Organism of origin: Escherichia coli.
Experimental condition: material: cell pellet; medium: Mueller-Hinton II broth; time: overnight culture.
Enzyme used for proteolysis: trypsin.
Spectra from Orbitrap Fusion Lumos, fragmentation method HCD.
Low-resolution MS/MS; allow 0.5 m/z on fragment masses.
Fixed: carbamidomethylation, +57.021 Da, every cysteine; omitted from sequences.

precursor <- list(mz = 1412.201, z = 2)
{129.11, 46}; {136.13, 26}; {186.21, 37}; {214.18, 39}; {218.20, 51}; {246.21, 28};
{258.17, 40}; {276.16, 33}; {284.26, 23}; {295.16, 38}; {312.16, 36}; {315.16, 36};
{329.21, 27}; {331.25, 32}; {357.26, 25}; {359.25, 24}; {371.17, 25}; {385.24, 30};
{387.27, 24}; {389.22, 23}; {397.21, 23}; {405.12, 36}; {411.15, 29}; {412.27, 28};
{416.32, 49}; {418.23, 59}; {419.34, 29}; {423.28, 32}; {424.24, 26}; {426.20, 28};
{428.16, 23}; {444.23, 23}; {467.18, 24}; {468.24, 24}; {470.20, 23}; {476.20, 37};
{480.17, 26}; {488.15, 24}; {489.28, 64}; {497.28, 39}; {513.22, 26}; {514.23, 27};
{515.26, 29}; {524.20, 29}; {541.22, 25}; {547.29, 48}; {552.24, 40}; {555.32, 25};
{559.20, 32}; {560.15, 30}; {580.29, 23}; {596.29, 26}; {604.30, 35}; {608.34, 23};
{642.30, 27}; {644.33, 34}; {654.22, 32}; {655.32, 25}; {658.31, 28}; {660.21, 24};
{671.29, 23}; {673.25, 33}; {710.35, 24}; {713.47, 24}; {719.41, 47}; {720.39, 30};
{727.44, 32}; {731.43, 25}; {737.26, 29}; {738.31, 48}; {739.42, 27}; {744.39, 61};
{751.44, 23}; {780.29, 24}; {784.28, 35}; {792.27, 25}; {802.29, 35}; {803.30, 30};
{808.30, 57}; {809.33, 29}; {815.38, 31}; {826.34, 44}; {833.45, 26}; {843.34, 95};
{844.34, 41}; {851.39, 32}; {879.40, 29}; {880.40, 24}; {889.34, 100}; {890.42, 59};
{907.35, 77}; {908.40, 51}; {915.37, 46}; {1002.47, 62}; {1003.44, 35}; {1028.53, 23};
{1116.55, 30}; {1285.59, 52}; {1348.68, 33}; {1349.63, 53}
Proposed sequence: GKFM[Oxidation]QEAVPEGTGAM[Oxidation]AAIIGLDDASIAK
How sure: confident, 99%
Explained intensity: 30%
Bonds covered: 14 of 27
Source protein: Malonyl CoA-acyl carrier protein transacylase (fabD, P0AAI9)
Organism: Escherichia coli
Residues whose order the peaks leave open: G1-K2, F3-M4, P9-G13, A14-I18, I19-L21, A27-K28
Labelled peaks:
186.21,b2
218.20,y2
315.16,b3-H2O
331.25,y3
418.23,y4
480.17,b4
489.28,y5
580.29,a5
604.30,y6
608.34,b5
719.41,y7
737.26,b6
738.31,y15++
780.29,a7
808.30,b7
809.33,b7 iso1
879.40,a8
889.34,y9 or b8-H2O
907.35,b8
908.40,b8 iso1
1002.47,y10
1003.44,y10 iso1
1116.55,b10-NH3
1348.68,b13